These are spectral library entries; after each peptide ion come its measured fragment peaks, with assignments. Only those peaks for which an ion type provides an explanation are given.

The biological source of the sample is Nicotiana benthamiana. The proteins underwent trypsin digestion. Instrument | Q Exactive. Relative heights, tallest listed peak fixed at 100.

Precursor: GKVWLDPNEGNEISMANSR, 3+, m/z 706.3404
159.091 11 Imm-W
175.118 12 y1
186.123 9 b2
262.150 10 y2
341.144 7 internal-PNE
376.190 10 y3
447.228 24 y4
578.269 16 y5
584.355 8 b5
641.251 7 internal-PNEGNE
665.302 100 y6
699.381 16 b6
778.386 28 y7
907.432 7 y8
1078.483 9 y10
1339.621 10 b12
Conf.: confident, 99%